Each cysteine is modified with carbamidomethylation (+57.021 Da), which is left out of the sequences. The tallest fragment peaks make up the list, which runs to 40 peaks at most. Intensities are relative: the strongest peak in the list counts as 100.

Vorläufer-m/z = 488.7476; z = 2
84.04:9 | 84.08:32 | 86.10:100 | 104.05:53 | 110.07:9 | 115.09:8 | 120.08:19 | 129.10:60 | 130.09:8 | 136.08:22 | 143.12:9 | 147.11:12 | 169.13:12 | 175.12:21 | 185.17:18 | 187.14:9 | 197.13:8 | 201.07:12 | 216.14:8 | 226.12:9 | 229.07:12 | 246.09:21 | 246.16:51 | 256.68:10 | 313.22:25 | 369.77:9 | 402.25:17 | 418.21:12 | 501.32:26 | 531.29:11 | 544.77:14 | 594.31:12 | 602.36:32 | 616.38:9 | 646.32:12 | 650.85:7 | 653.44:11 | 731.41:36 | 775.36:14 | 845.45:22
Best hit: MNETVNIR 99%
Modified residues: none | Molecular formula: C39H69N13O14S | Calculated mass: 975.4808 Da | Error: -0.1 ppm | Share of listed intensity explained: 44% | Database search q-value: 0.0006 | Neutral mass: 975.481 Da | Order not fixed by the main ion series: N6-I7
Peaks accounted for:
- y1, 175.12
- y3, 402.25
- y4, 501.32
- y5, 602.36
- y6, 731.41
- y7, 845.45
- b2, 246.09
- b2-NH3, 229.07
- immonium E-H2O, 84.04
- immonium L/I, 86.10
- immonium M, 104.05
Probably mixed in: SKKPVILVANKEDIGDAR [z=4] - b2 216.14, y2 246.16, y4 418.21, y5 531.29, y6 646.32, b6 653.44, y7 775.36

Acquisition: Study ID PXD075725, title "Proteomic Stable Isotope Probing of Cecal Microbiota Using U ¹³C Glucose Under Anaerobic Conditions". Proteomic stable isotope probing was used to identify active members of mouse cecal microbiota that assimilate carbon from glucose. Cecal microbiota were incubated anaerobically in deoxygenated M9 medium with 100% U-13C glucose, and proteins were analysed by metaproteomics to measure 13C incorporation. Sample conditions: organism: mouse cecal microbiota; treatment: 100% U-13C glucose labelling; medium: deoxygenated M9 medium with 0.3 g/L sodium thioglycolate; setting: anaerobic incubation. Peptides were produced with trypsin as the protease. The instrument in this experiment was Orbitrap Fusion Lumos; ions were fragmented by HCD.